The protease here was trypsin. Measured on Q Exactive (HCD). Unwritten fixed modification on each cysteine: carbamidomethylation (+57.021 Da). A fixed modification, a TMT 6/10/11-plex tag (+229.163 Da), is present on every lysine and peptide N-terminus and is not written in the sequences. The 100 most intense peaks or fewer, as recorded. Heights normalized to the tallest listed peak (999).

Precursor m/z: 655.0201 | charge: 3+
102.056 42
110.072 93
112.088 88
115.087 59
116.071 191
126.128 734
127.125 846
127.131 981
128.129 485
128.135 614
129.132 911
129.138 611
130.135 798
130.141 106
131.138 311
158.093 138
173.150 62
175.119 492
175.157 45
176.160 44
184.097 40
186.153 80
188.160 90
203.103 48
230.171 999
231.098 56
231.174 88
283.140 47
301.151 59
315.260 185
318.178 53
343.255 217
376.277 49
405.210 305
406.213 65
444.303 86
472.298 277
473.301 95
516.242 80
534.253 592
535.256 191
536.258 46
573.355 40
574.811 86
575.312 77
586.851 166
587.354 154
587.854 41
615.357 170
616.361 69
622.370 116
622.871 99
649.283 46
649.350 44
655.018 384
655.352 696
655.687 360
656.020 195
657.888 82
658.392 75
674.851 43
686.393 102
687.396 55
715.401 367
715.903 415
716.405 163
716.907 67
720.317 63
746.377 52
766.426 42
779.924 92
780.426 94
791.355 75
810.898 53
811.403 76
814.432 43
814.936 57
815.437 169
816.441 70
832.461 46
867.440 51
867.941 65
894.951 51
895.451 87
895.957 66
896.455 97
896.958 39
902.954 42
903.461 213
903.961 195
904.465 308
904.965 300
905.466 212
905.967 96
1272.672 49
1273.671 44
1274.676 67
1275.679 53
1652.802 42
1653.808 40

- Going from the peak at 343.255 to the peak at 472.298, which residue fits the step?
  Peak-to-peak difference 129.043; matches glutamate (E), residue mass 129.043.

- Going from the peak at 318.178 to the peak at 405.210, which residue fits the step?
  They sit 87.032 apart, and that matches serine (S) (residue mass 87.032).

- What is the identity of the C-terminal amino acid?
  Arginine [R].

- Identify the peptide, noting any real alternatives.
  1) LEE(me)AEKAADESE(me)R, 90%

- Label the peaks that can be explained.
  intact tag = 230.171; reporter = 127.131; reporter = 129.132; reporter = 127.125; reporter = 130.135; reporter = 126.128; p 3+ iso1 = 655.352; reporter = 128.135; reporter = 129.138; y4 = 534.253; y1 = 175.119; reporter = 128.129; b9 2+ iso1 = 715.903; p 3+ = 655.018; b9 2+ = 715.401; p 3+ iso2 = 655.687; reporter = 131.138; y3 = 405.210; b2 = 472.298; b1 = 343.255; p 3+ iso3 = 656.020; y4 iso1 = 535.256; a1 = 315.260; b3 = 615.357; b5 = 815.437; b6 2+ = 586.851; b9 2+ iso2 = 716.405; b6 2+ iso1 = 587.354; y1-NH3 = 158.093; b7 2+ = 622.370; reporter = 130.141; b4 = 686.393; b7 2+ iso1 = 622.871; b2 iso1 = 473.301; b10 2+ iso1 = 780.426; b10 2+ = 779.924; Imm-R-NH3 = 112.088; intact tag iso1 = 231.174; a2 = 444.303; y8 2+ = 574.811; b8 2+ = 657.888; y4-H2O = 516.242; y8 2+ iso1 = 575.312; y12 2+ iso1 = 811.403; y7 = 791.355; b8 2+ iso1 = 658.392; b5 iso1 = 816.441; b3 iso1 = 616.361; b9 2+ iso3 = 716.907; y3 iso1 = 406.213; y6 = 720.317; y2-NH3 = 301.151; b11-H2O 2+ iso1 = 814.936; internal SE(me) = 231.098; b4 iso1 = 687.396; y2 = 318.178; y12 2+ = 810.898; y11 2+ = 746.377; internal SE(me)-CO = 203.103; y5 = 649.283; y4 iso2 = 536.258; p-NH3 3+ = 649.350; b11-H2O 2+ = 814.432; y10 2+ = 674.851; Imm-E = 102.056; b6 2+ iso2 = 587.854

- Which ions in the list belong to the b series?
  b1, b2, b3, b4, b5, b6, b7, b8, b9 and b10.

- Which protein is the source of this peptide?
  Tropomyosin beta chain (Tpm2, P58774), residues 113 to 125; the same sequence is also encoded elsewhere (other genes: 4).

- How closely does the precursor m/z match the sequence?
  Against the calculated m/z of 655.0177, the error is +3.7 ppm.